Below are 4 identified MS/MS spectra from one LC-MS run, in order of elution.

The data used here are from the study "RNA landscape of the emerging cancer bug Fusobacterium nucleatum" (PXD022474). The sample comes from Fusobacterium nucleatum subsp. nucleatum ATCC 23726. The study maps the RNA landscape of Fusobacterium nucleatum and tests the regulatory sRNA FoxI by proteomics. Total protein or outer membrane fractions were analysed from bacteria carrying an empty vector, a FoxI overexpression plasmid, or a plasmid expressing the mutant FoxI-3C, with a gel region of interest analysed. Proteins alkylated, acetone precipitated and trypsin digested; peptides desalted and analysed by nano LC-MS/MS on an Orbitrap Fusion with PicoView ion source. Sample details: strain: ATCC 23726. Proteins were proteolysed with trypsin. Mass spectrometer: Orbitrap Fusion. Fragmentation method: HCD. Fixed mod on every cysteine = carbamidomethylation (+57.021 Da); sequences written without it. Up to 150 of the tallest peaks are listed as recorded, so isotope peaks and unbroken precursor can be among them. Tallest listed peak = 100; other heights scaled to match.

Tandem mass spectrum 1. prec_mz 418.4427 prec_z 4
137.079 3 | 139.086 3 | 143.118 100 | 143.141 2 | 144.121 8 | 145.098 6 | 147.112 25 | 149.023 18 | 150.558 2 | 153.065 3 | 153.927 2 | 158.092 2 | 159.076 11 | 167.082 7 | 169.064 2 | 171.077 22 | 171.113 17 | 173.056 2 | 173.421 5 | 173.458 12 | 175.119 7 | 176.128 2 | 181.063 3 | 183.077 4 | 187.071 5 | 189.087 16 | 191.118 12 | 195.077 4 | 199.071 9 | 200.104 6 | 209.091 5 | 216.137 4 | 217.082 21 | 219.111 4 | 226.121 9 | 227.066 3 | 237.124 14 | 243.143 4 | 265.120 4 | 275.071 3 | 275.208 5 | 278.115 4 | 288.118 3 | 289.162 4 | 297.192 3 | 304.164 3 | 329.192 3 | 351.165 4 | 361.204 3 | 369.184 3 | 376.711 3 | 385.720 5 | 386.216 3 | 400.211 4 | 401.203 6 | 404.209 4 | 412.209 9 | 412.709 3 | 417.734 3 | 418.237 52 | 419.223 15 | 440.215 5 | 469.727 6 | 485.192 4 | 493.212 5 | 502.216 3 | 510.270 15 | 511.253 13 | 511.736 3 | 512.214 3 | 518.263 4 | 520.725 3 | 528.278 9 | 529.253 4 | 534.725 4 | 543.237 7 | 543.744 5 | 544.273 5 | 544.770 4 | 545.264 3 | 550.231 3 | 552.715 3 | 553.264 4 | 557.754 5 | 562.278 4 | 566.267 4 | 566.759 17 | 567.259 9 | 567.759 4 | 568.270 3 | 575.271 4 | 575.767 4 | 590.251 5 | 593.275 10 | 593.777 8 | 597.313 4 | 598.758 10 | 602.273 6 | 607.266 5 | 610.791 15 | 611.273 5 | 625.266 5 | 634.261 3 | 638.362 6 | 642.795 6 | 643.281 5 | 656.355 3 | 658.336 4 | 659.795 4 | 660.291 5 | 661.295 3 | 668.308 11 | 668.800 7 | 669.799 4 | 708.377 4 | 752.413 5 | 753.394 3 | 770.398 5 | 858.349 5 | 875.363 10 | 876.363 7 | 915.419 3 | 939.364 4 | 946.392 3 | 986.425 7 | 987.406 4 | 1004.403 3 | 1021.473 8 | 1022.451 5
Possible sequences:
1. GLTDAQM[Oxidation]DDRM[Dioxidation]NKK, probability 0.85
Marked peaks:
m/z 147.11: y1
m/z 275.21: y2
m/z 708.38: y5
m/z 412.21: y6^2+
m/z 469.73: y7^2+
m/z 543.24: y8^2+
m/z 607.27: y9^2+
m/z 642.80: y10^2+
m/z 171.11: b2
m/z 1021.47: y8-CH4SO
m/z 534.73: y8-NH3^2+
m/z 575.27: y9-CH4SO^2+
m/z 598.76: y9-NH3^2+
m/z 610.79: y10-CH4SO^2+
m/z 634.26: y10-NH3^2+
m/z 440.22: b5-H2O
m/z 568.27: b6-H2O
m/z 143.12: a2
m/z 288.12: int TDA
m/z 401.20: int LTDA
m/z 562.28: int RM[Dioxidation]NK
m/z 144.12: a2 13C
m/z 412.71: y6^2+ 13C
m/z 543.74: y8^2+ 13C
m/z 575.77: y9-CH4SO^2+ 13C

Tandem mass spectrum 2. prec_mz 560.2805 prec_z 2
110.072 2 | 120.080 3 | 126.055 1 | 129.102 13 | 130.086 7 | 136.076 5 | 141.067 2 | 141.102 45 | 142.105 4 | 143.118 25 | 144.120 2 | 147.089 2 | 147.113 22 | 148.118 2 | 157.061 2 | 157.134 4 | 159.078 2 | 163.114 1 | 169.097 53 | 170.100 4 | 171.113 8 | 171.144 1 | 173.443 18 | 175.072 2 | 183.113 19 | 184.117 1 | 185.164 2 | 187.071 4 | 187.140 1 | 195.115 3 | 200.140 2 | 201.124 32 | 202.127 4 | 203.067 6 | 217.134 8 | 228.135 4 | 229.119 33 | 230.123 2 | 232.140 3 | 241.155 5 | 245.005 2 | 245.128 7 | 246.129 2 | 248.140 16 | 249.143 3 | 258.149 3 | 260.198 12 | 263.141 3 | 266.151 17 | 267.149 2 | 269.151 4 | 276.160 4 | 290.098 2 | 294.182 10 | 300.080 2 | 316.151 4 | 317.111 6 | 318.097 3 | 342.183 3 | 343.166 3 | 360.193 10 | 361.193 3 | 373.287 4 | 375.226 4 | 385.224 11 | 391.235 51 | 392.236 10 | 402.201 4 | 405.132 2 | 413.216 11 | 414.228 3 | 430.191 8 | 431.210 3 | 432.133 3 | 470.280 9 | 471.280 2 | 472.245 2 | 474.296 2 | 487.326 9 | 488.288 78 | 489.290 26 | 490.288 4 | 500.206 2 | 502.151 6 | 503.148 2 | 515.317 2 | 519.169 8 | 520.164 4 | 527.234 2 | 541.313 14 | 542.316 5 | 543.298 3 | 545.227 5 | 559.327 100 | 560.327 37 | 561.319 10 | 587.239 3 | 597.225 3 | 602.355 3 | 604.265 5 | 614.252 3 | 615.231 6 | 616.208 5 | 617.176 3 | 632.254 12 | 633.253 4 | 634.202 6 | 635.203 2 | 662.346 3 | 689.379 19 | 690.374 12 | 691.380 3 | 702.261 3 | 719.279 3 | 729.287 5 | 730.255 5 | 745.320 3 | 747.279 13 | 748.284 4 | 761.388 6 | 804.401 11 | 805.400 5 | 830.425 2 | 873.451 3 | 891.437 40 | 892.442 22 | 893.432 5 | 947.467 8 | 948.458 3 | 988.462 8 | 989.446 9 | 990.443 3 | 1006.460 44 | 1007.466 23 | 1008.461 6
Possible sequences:
1. IDSDSN[Deamidated]NIIK, probability 0.90
2. IDSDSNN[Deamidated]IIK, probability 0.10
Too few site-determining ions to place the modification firmly.
Marked peaks under the best match:
m/z 147.11: y1
m/z 260.20: y2
m/z 373.29: y3
m/z 487.33: y4
m/z 602.36: y5
m/z 689.38: y6
m/z 804.40: y7
m/z 891.44: y8
m/z 1006.46: y9
m/z 229.12: b2
m/z 316.15: b3
m/z 747.28: b7
m/z 129.10: y1-H2O
m/z 130.09: y1-NH3
m/z 988.46: y9-H2O
m/z 989.45: y9-NH3
m/z 500.21: b5-H2O
m/z 615.23: b6-H2O
m/z 616.21: b6-NH3
m/z 730.26: b7-NH3
m/z 201.12: a2
m/z 290.10: int SDS
m/z 317.11: int SN[Deamidated]N
m/z 430.19: int SN[Deamidated]NI
m/z 148.12: y1 13C
m/z 202.13: a2 13C
m/z 230.12: b2 13C
m/z 748.28: b7 13C
m/z 805.40: y7 13C
m/z 892.44: y8 13C
m/z 990.44: y9-NH3 13C
m/z 1007.47: y9 13C
m/z 1008.46: y9 13C2

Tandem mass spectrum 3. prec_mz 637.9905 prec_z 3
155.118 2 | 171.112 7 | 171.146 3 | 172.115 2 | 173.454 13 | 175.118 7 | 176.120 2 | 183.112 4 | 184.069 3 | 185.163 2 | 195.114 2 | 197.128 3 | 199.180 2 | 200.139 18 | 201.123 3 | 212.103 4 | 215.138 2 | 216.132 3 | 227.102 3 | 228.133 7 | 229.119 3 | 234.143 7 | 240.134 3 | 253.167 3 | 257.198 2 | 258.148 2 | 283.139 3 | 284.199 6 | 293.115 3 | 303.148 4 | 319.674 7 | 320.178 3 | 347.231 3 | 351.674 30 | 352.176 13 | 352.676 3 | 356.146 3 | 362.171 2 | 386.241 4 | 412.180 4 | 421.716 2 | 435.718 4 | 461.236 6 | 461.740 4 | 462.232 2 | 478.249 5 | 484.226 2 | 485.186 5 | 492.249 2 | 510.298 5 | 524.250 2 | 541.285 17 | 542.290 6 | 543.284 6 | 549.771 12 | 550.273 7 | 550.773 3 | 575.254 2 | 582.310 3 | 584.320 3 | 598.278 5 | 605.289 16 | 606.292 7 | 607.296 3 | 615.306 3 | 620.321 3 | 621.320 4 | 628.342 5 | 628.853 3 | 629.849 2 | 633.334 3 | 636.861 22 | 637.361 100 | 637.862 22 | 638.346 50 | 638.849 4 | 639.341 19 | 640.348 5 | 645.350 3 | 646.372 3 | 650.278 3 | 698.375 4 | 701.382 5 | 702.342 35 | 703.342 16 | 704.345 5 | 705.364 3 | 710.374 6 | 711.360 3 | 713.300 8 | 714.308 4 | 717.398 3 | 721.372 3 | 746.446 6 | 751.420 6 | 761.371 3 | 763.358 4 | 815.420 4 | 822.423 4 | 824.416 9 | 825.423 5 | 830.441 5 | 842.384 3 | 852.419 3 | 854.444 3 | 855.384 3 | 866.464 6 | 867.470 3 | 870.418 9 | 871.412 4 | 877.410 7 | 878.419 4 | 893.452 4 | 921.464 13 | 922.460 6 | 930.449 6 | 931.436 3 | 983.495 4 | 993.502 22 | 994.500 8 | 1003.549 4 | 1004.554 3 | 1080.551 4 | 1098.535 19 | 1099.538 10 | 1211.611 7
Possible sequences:
1. NLGYKEGDLPNAEYLSK selected as M+1, probability 0.99
Marked peaks:
m/z 234.14: y2
m/z 347.23: y3
m/z 510.30: y4
m/z 710.37: y6
m/z 824.42: y7
m/z 921.46: y8
m/z 461.24: y8^2+
m/z 228.13: b2
m/z 705.36: b6
m/z 877.41: b8
m/z 216.13: y2-H2O
m/z 621.32: y5-H2O
m/z 200.14: a2
m/z 461.74: y8^2+ 13C
m/z 825.42: y7 13C
m/z 878.42: b8 13C
m/z 922.46: y8 13C

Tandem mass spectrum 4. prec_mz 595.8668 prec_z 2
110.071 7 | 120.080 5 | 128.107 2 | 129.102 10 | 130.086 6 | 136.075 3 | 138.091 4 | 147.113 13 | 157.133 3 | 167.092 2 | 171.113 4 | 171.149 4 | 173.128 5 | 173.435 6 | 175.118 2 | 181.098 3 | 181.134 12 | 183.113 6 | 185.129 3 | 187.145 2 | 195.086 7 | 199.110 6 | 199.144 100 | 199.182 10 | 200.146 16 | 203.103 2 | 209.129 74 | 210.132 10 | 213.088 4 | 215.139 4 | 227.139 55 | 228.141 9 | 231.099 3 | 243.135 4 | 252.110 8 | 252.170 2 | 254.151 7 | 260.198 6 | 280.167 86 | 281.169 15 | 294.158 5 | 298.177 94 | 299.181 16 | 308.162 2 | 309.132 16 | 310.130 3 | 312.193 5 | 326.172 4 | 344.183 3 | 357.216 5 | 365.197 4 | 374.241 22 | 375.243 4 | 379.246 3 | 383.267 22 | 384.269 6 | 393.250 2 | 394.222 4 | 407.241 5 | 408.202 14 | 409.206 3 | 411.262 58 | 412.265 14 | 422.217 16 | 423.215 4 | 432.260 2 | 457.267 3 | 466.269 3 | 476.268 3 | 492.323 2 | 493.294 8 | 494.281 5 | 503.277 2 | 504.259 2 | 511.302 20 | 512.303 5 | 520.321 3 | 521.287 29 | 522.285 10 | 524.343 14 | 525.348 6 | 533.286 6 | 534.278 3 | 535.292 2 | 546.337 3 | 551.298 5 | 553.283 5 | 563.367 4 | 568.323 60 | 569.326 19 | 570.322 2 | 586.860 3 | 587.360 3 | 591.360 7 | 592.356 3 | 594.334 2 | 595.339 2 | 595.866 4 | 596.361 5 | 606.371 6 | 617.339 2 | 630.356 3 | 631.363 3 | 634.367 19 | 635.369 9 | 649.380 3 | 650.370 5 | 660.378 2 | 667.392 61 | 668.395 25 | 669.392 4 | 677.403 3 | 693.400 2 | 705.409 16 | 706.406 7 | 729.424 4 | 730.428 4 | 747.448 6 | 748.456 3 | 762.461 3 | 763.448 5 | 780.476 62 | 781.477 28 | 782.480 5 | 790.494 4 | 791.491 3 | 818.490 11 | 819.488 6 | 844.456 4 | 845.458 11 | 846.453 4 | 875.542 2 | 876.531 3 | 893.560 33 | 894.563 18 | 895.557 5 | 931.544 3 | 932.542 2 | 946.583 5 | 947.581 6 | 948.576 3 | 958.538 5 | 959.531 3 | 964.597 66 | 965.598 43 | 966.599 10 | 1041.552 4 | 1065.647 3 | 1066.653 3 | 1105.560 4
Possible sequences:
1. [Delta:H(2)C(2)]-VTALLVGHNIK, probability 0.90
Marked peaks:
m/z 147.11: y1
m/z 260.20: y2
m/z 374.24: y3
m/z 511.30: y4
m/z 568.32: y5
m/z 667.39: y6
m/z 780.48: y7
m/z 893.56: y8
m/z 964.60: y9
m/z 1065.65: y10
m/z 227.14: b2
m/z 298.18: b3
m/z 411.26: b4
m/z 524.34: b5
m/z 931.54: b9
m/z 466.27: b9^2+
m/z 129.10: y1-H2O
m/z 130.09: y1-NH3
m/z 357.22: y3-NH3
m/z 493.29: y4-H2O
m/z 551.30: y5-NH3
m/z 650.37: y6-NH3
m/z 763.45: y7-NH3
m/z 876.53: y8-NH3
m/z 209.13: b2-H2O
m/z 280.17: b3-H2O
m/z 393.25: b4-H2O
m/z 457.27: b9-H2O^2+
m/z 199.14: a2
m/z 383.27: a4
m/z 586.86: parent-H2O^2+
m/z 587.36: parent-NH3^2+
m/z 595.87: parent^2+
m/z 157.13: int AL-CO
m/z 185.13: int AL
m/z 252.11: int HN
m/z 294.16: int VGH
m/z 309.13: int GHN
m/z 365.20: int HNI
m/z 407.24: int LVGH
m/z 408.20: int VGHN
m/z 422.22: int GHNI
m/z 110.07: Imm-H
m/z 200.15: a2 13C
m/z 210.13: b2-H2O 13C
m/z 228.14: b2 13C
m/z 281.17: b3-H2O 13C
m/z 299.18: b3 13C
m/z 375.24: y3 13C
m/z 384.27: a4 13C
m/z 409.21: int VGHN 13C
m/z 412.27: b4 13C
m/z 512.30: y4 13C
m/z 525.35: b5 13C
m/z 569.33: y5 13C
m/z 668.40: y6 13C
m/z 669.39: y6 13C2
m/z 781.48: y7 13C
m/z 782.48: y7 13C2
m/z 894.56: y8 13C
m/z 932.54: b9 13C
m/z 965.60: y9 13C
m/z 966.60: y9 13C2
m/z 1066.65: y10 13C